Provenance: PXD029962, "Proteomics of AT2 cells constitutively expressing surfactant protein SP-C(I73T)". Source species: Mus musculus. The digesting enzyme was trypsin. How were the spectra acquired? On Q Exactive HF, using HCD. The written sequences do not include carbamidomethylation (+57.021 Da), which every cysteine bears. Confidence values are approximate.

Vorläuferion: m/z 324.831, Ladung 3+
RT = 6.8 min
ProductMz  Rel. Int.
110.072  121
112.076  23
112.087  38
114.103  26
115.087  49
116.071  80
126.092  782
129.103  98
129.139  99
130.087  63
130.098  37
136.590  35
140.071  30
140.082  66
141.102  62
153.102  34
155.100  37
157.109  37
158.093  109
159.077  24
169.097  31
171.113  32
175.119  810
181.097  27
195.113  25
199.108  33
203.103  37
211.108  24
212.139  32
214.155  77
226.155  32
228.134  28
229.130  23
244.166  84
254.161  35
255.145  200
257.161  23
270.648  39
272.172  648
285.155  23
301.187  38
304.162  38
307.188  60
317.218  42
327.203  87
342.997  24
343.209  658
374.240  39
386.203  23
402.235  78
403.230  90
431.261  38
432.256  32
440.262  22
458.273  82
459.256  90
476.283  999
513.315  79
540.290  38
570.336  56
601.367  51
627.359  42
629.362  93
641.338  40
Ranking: {"TTETHVER": 0.99}
Formula: C39H65N13O16
Calculated mass: 971.4672 Da
From protein: Tyrosine-protein phosphatase non-receptor type 23 (Ptpn23, Q6PB44)
Protein positions: 1381-1388
Taxon: Mus musculus
Peak labels:
* 175.119 = y(1) +R
* 304.162 = y(2) +E
* 403.230 = y(3) +V
* 540.290 = y(4) +H
* 270.648 = y(4)++
* 641.338 = y(5) +T
* 203.103 = b(2) +TT
* 157.109 = y(1)-H2O
* 158.093 = y(1)-NH3
* 386.203 = y(3)-NH3
* 110.072 = immonium H
* 112.087 = immonium R-NH3